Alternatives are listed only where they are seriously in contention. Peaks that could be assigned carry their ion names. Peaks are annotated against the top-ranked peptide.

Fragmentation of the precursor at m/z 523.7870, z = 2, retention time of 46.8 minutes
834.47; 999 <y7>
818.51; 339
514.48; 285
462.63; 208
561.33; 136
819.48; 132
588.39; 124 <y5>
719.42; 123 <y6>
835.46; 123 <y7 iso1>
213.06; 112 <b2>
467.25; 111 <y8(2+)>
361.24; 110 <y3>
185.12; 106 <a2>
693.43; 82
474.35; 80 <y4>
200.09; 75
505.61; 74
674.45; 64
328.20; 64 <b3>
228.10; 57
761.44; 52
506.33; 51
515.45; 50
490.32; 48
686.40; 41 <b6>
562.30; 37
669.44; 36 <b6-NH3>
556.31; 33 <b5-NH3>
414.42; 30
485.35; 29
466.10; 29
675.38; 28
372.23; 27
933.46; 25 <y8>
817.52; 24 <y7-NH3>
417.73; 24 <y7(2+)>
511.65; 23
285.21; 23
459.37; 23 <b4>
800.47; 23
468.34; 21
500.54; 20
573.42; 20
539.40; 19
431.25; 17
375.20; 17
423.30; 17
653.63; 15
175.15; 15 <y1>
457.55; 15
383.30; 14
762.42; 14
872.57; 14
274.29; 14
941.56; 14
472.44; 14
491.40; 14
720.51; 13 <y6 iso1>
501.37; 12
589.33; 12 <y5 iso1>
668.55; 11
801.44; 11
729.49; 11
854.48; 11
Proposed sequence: LVDMNLSVR, probability 99%
Modified residues: none
Molecular formula: C44H79N13O14S
Calculated mass: 1045.5590 Da
Mass error: +0.4 ppm
Explained intensity: 50%
Backbone bonds with an ion: 7 of 8
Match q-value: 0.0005
Measured neutral mass: 1045.559 Da
Residues the ladder does not order: S7-V8

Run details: The enzyme used for digestion was trypsin. MS instrument: LTQ Orbitrap Velos | fragmentation: CID. Fragment tolerance: 0.5 m/z.